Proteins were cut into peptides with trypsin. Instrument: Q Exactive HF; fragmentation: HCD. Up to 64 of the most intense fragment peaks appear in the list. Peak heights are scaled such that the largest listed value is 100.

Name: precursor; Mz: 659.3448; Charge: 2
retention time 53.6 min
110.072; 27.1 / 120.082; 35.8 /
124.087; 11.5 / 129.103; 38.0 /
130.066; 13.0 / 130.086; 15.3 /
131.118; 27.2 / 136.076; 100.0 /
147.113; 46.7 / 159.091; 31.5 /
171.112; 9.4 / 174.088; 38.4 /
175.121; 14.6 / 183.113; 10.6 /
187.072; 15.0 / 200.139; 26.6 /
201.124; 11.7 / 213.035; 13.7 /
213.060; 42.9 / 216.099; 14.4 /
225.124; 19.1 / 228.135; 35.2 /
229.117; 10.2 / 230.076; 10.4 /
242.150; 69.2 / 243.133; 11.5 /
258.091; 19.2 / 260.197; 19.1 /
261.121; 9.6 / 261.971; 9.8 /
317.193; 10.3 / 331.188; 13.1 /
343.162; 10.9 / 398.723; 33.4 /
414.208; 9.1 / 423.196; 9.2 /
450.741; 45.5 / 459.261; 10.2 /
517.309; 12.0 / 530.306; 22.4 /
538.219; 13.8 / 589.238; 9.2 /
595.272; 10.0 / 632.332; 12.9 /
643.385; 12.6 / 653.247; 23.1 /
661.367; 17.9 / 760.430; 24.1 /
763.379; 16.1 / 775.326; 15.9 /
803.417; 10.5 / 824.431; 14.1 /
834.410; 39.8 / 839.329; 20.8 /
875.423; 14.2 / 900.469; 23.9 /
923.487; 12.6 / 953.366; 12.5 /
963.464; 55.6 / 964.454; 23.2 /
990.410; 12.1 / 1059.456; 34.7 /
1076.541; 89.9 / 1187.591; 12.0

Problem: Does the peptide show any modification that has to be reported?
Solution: No, none.

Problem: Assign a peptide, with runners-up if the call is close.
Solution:
1. LQIEAMDLQTR: almost certain

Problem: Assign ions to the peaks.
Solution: 175.121: y1, 225.124: b2-NH3, 242.150: b2, 517.309: y4, 632.332: y5, 763.379: y6, 834.410: y7, 963.464: y8, 1076.541: y9, 1187.591: y10-NH3

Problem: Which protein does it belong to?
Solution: Uncharacterized protein si:ch211-14a17.10 isoform X1 (si:ch211-14a17.10, A0AC58HQF3), residues 211 to 221.

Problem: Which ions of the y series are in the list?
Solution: y1, y4, y5, y6, y7, y8 and y9.

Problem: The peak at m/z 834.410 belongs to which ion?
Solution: m/z 834.410 is labelled y7, which refers to the last 7 residues (AMDLQTR), charge 1+.